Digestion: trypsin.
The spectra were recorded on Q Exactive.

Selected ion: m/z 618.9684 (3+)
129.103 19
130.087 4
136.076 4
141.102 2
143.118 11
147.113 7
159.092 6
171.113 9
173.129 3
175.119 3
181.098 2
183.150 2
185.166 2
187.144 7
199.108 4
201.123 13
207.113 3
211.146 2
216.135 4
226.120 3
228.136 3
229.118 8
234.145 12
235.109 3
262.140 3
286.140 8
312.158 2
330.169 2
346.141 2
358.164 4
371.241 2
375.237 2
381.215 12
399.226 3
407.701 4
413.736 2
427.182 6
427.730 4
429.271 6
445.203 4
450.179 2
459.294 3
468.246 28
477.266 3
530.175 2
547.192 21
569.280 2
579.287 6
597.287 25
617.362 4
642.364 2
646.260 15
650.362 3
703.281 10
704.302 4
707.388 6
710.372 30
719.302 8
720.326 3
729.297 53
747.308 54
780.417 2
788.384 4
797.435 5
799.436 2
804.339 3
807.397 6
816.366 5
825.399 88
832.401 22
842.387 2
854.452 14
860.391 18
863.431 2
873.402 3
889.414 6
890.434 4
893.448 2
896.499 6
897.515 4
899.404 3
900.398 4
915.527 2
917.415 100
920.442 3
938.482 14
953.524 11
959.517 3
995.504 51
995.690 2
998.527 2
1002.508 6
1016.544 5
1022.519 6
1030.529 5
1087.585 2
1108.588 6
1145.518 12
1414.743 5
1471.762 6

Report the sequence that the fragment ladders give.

Given a precursor m/z of 618.9684 and a charge of 3+, the neutral mass equals 1853.883 Da.

y ions, from the C-terminus, starting at water plus a proton (19.018):
y1 147.113: +128.095 = K
y2 234.145: +87.032 = S
y3 381.215: +147.070 = F
y4 468.246: +87.031 = S
y5 597.287: +129.041 = E
y6 710.372: +113.085 = L/I
y7 825.399: +115.027 = D
y8 938.482: +113.083 = L/I
y9 995.504: +57.022 = G
y10 1108.588: +113.084 = L/I
MH+ minus the last y ion: 746.30 = an unread stretch

b series, N-terminal end first, starting from the mass of a proton (1.007):
b? 547.192: +546.185 = an unread stretch
b? 646.260: +99.068 = V
b? 747.308: +101.048 = T
b? 860.391: +113.083 = L/I
b? 917.415: +57.024 = G
b? 1145.518: +228.103 = a gap that fits D + L/I, or E + V, or M + P, or N + N (order open)

These steps get as far as {546.185}VTLGLDLESFSK, leaving the gaps open. L is written for L/I.

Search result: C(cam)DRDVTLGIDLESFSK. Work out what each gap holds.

- C(cam)DRD: calculated 546.186, observed 546.185
The whole peptide comes to 1853.883 Da, against 1853.883 measured.

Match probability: 99%
Marked peaks: 147.11 y1 +K | 234.15 y2 +S | 381.22 y3 +F | 468.25 y4 +S | 597.29 y5 +E | 710.37 y6 +L | 825.40 y7 +D | 938.48 y8 +I | 995.50 y9 +G | 1108.59 y10 +L | 547.19 b4 | 646.26 b5 +V | 747.31 b6 +T | 860.39 b7 +L | 917.42 b8 +G | 1145.52 b10 +ID | 129.10 y1-H2O | 130.09 y1-NH3 | 216.14 y2-H2O | 729.30 b6-H2O | 842.39 b7-H2O | 899.40 b8-H2O | 832.40 a7 | 889.41 a8 | 143.12 internal LG-CO | 171.11 internal LG | 173.13 internal VT-CO | 201.12 internal VT | 207.11 internal SF-CO | 229.12 internal ID | 235.11 internal SF | 286.14 internal GID | 399.23 internal LGID